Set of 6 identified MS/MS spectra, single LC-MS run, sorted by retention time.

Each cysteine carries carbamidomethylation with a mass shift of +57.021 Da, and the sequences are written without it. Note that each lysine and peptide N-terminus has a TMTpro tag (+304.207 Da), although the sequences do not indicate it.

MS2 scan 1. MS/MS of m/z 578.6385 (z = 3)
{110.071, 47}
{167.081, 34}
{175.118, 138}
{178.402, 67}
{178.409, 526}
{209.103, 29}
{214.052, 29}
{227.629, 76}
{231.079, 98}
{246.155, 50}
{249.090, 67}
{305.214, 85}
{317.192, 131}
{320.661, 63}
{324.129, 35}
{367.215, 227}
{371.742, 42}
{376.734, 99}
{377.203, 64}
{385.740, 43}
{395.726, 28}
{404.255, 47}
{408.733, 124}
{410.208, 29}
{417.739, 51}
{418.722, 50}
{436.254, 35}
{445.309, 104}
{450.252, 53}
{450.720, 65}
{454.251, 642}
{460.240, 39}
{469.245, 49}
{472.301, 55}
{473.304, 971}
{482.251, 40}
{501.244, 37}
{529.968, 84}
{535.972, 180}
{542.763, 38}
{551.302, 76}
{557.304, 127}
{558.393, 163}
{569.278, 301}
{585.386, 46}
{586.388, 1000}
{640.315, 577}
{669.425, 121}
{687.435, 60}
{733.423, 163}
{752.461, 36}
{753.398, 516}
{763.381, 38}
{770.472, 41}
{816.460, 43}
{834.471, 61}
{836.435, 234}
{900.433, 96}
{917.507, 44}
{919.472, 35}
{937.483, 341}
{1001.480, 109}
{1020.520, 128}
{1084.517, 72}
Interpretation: PAIM[Oxidation]TM[Oxidation]LADHAAR
Confidence: 0.99
Modified residues: oxidation on M4 and oxidation on M6
Chemical formula: C67[13C]7H125N19[15N]2O22S2
Calculated mass: 1732.8925 Da
Neutral mass: 1732.894 Da
Peak annotations: [(110.071, "imm(H)"), (175.118, "y1"), (209.103, "int. HA"), (227.629, "y4 2+"), (231.079, "int. M[Oxidation]T-H2O"), (246.155, "y2"), (249.090, "int. M[Oxidation]T"), (305.214, "intact tag"), (317.192, "y3"), (320.661, "y6 2+"), (324.129, "int. ADH"), (377.203, "y7 2+"), (418.722, "y8-CH4SO 2+"), (445.309, "a2"), (450.720, "y8 2+"), (454.251, "y4"), (469.245, "y9-CH4SO 2+"), (473.304, "b2"), (501.244, "y9 2+"), (557.304, "prec-CH4SO 3+"), (558.393, "a3"), (569.278, "y5"), (586.388, "b3"), (640.315, "y6"), (669.425, "b4-CH4SO"), (733.423, "b4"), (753.398, "y7"), (770.472, "b5-CH4SO"), (816.460, "b5-H2O"), (834.471, "b5"), (836.435, "y8-CH4SO"), (900.433, "y8"), (917.507, "b6-CH4SO"), (937.483, "y9-CH4SO"), (1001.480, "y9"), (1084.517, "y10-CH4SO")]

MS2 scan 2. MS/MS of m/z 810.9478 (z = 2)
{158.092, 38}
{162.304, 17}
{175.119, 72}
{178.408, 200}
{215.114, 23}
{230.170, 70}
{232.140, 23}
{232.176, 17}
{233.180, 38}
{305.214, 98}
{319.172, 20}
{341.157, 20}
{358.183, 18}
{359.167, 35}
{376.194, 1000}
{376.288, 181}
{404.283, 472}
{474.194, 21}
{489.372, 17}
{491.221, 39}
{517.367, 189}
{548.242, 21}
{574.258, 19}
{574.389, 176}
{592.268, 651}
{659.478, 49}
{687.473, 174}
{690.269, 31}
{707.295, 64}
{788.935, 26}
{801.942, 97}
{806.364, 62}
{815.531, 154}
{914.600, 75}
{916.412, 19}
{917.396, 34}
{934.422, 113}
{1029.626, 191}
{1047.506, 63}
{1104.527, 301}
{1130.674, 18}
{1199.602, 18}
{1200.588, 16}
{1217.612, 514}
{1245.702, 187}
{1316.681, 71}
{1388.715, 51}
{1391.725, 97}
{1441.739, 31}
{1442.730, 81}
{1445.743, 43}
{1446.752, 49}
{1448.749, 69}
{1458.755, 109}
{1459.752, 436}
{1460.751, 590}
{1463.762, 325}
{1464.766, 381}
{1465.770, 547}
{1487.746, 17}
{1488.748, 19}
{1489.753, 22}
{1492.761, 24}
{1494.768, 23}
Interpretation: VLGIQVDTDGSGR
Confidence: 0.99
Modified residues: only the fixed ones
Chemical formula: C62[13C]7H118N18[15N]2O24
Calculated mass: 1619.8803 Da
Neutral mass: 1619.881 Da
Peak annotations: [(158.092, "y1-NH3"), (175.119, "y1"), (215.114, "y2-NH3"), (232.140, "y2"), (305.214, "intact tag"), (319.172, "y3"), (358.183, "y4-H2O"), (359.167, "y4-NH3"), (376.194, "y4"), (376.288, "a1"), (404.283, "b1"), (474.194, "y5-NH3"), (489.372, "a2"), (491.221, "y5"), (517.367, "b2"), (574.258, "y6-H2O"), (574.389, "b3"), (592.268, "y6"), (659.478, "a4"), (687.473, "b4"), (690.269, "y7-NH3"), (707.295, "y7"), (801.942, "prec-H2O 2+"), (806.364, "y8"), (815.531, "b5"), (914.600, "b6"), (916.412, "y9-H2O"), (917.396, "y9-NH3"), (934.422, "y9"), (1029.626, "b7"), (1047.506, "y10"), (1104.527, "y11"), (1130.674, "b8"), (1199.602, "y12-H2O"), (1200.588, "y12-NH3"), (1217.612, "y12"), (1245.702, "b9")]

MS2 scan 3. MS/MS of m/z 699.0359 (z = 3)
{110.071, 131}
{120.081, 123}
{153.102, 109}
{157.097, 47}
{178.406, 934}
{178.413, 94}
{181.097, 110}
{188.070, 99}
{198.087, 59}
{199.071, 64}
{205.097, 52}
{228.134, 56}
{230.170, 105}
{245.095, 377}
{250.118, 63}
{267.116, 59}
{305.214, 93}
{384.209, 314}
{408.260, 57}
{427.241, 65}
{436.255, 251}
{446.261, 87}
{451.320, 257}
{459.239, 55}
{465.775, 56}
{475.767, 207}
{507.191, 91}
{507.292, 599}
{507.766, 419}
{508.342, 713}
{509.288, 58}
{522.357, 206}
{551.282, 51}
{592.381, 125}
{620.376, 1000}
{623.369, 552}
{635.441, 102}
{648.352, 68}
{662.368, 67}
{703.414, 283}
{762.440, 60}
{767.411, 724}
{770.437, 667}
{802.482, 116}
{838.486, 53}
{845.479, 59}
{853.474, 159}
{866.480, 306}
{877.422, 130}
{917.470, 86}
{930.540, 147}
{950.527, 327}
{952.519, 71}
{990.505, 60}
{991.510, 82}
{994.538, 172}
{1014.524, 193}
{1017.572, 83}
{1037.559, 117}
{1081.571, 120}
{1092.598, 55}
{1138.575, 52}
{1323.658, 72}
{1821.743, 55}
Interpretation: MAIM[Oxidation]VQSPM[Oxidation]FDGK
Confidence: 0.99
Modified residues: oxidation on M4 and oxidation on M9
Chemical formula: C79[13C]14H153N17[15N]4O26S3
Calculated mass: 2094.0809 Da
Neutral mass: 2094.086 Da
Peak annotations: [(120.081, "imm(F)"), (228.134, "int. VQ"), (245.095, "int. PM[Oxidation]"), (305.214, "intact tag"), (408.260, "a1"), (427.241, "y5-CH4SO 2+"), (436.255, "b1"), (451.320, "y1"), (459.239, "y5 2+"), (475.767, "y6-CH4SO 2+"), (507.191, "int. PM[Oxidation]FD"), (507.292, "b2"), (507.766, "y6 2+"), (508.342, "y2"), (551.282, "y7 2+"), (592.381, "a3"), (620.376, "b3"), (623.369, "y3"), (703.414, "b4-CH4SO"), (767.411, "b4"), (770.437, "y4"), (802.482, "b5-CH4SO"), (838.486, "a5"), (853.474, "y5-CH4SO"), (866.480, "b5"), (917.470, "y5"), (930.540, "b6-CH4SO"), (950.527, "y6-CH4SO"), (994.538, "b6"), (1014.524, "y6"), (1017.572, "b7-CH4SO"), (1037.559, "y7-CH4SO"), (1081.571, "b7")]
Probably mixed in: DLDDNLFGQHLAK [z=3] - y2 522.357, y3 635.441, b3 648.352, b5 877.422, b6 990.505

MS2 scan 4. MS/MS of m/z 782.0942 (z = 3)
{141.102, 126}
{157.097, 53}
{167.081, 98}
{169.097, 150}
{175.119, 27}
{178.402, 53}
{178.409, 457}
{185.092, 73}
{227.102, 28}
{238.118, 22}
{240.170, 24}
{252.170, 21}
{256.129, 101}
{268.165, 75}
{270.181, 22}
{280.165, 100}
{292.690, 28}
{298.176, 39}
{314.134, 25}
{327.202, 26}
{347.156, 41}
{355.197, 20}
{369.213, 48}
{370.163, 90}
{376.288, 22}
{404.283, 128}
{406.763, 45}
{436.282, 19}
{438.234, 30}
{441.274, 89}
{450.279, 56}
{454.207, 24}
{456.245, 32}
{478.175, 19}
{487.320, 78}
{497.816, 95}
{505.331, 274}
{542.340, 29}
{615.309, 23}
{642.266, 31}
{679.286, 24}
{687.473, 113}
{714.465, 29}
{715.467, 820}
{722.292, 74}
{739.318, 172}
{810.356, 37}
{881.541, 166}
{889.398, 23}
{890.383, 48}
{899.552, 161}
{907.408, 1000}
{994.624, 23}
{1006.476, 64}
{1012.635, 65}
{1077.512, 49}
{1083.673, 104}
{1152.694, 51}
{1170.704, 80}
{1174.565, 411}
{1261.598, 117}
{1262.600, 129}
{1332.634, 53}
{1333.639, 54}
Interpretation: VTPLPSLASPAVPAPGYCSR
Confidence: 0.99
Modified residues: only the fixed ones
Chemical formula: C99[13C]7H171N25[15N]2O30S
Calculated mass: 2343.2581 Da
Neutral mass: 2343.261 Da
Peak annotations: [(141.102, "int. PA-CO"), (157.097, "int. PS-CO"), (167.081, "int. PS-H2O"), (169.097, "int. PA"), (175.119, "y1"), (185.092, "int. PS"), (238.118, "int. ASP-H2O"), (256.129, "int. ASP"), (268.165, "int. PAV"), (280.165, "int. LPS-H2O"), (298.176, "int. LPS"), (355.197, "int. SPAV"), (369.213, "int. PSLA"), (370.163, "y6 2+"), (376.288, "a1"), (404.283, "b1"), (454.207, "y8 2+"), (456.245, "int. PSLAS"), (478.175, "int. PGYC"), (487.320, "b2-H2O"), (505.331, "b2"), (642.266, "y5"), (687.473, "a4"), (715.467, "b4"), (722.292, "y6-NH3"), (739.318, "y6"), (810.356, "y7"), (881.541, "b6-H2O"), (889.398, "y8-H2O"), (890.383, "y8-NH3"), (899.552, "b6"), (907.408, "y8"), (994.624, "b7-H2O"), (1006.476, "y9"), (1012.635, "b7"), (1077.512, "y10"), (1083.673, "b8"), (1152.694, "b9-H2O"), (1170.704, "b9"), (1174.565, "y11"), (1261.598, "y12"), (1262.600, "y12 13C"), (1332.634, "y13"), (1333.639, "y13 13C")]

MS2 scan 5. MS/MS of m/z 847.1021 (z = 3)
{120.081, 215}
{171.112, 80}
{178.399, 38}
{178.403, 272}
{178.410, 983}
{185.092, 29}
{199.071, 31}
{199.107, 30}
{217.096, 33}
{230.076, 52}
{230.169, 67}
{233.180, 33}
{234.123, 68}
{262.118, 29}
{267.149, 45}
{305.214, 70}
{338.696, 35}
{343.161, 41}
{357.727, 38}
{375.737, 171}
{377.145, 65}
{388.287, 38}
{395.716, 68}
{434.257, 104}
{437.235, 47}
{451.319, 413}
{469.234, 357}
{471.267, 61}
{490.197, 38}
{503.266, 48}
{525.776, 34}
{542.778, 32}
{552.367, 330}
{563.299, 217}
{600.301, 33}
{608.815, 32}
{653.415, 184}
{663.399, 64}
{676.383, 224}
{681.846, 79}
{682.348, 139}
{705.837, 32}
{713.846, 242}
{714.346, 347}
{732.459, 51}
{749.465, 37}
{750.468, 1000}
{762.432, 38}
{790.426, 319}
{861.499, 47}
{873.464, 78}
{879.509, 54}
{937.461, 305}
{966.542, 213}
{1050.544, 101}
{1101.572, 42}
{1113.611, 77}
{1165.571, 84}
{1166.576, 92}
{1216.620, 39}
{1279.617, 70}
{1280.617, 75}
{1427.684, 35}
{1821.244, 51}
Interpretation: EELNM[Oxidation]IDNFFSEPTTK
Confidence: 0.99
Modified residues: oxidation on M5
Chemical formula: C100[13C]14H177N21[15N]4O37S
Calculated mass: 2538.2809 Da
Neutral mass: 2538.284 Da
Peak annotations: [(120.081, "imm(F)"), (171.112, "int. PT-CO"), (199.107, "int. PT"), (230.076, "int. DN"), (234.123, "int. NF-CO"), (262.118, "int. NF"), (305.214, "intact tag"), (343.161, "int. IDN"), (375.737, "y4 2+"), (377.145, "int. DNF"), (434.257, "b1"), (451.319, "y1"), (490.197, "int. NM[Oxidation]ID"), (552.367, "y2"), (563.299, "b2"), (653.415, "y3"), (676.383, "b3"), (732.459, "y4-H2O"), (750.468, "y4"), (762.432, "a4"), (790.426, "b4"), (861.499, "y5-H2O"), (873.464, "b5-CH4SO"), (879.509, "y5"), (937.461, "b5"), (966.542, "y6"), (1050.544, "b6"), (1101.572, "b7-CH4SO"), (1113.611, "y7"), (1165.571, "b7"), (1166.576, "b7 13C"), (1279.617, "b8"), (1280.617, "b8 13C")]

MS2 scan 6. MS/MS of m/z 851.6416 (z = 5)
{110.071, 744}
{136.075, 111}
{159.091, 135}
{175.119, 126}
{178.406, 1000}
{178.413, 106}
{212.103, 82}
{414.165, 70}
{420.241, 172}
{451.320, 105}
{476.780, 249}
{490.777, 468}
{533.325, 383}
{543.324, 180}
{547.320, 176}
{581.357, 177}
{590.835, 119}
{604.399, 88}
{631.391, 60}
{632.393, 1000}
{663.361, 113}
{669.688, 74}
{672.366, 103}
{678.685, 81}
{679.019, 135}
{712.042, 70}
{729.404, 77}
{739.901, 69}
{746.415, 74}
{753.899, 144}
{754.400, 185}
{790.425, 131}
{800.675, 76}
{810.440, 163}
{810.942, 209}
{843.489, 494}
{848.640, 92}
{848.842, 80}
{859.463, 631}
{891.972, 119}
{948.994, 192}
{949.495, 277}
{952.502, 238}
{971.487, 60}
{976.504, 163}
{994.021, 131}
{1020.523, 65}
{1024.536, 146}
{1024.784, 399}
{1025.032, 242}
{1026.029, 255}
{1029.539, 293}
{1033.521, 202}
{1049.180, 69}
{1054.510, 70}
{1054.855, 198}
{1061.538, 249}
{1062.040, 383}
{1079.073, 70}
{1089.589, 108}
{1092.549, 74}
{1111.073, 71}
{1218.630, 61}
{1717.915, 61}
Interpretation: DLVPNHLSYYLYNHVAM[Oxidation]WPEQSDKWPTAVR
Confidence: 0.99
Modified residues: oxidation on M17
Chemical formula: C184[13C]14H291N45[15N]4O53S
Calculated mass: 4253.1654 Da
Neutral mass: 4253.172 Da
Peak annotations: [(110.071, "imm(H)"), (136.075, "imm(Y)"), (159.091, "imm(W)"), (175.119, "y1"), (212.103, "int. PN"), (414.165, "int. SYY"), (420.241, "b1"), (490.777, "b6 2+"), (533.325, "b2"), (543.324, "y5"), (547.320, "b7 2+"), (581.357, "y7 2+"), (590.835, "b8 2+"), (604.399, "a3"), (632.393, "b3"), (663.361, "b9-H2O 2+"), (672.366, "b9 2+"), (678.685, "b14 3+"), (679.019, "b14 3+ 13C"), (729.404, "y6"), (746.415, "y10 2+"), (753.899, "b10 2+"), (754.400, "b10 2+ 13C"), (810.440, "b11 2+"), (810.942, "y11 2+"), (843.489, "b5"), (859.463, "y12 2+"), (891.972, "b12 2+"), (948.994, "b13 2+"), (949.495, "b13 2+ 13C"), (952.502, "y13 2+"), (994.021, "y14-CH4SO 2+"), (1026.029, "y14 2+"), (1029.539, "y15-CH4SO 2+"), (1054.510, "y23 3+"), (1061.538, "y15 2+"), (1062.040, "y15 2+ 13C"), (1079.073, "y16-CH4SO 2+"), (1111.073, "y16 2+"), (1717.915, "y12")]

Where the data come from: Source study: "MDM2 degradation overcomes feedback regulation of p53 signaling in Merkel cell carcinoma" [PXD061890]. Source species: Homo sapiens. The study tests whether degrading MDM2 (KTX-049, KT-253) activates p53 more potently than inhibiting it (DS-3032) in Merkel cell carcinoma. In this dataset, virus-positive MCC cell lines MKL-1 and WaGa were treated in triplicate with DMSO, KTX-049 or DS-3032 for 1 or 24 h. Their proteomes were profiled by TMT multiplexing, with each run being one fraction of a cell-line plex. Enzyme used for proteolysis: trypsin. Note that the data were acquired on Orbitrap Fusion Lumos with HCD fragmentation.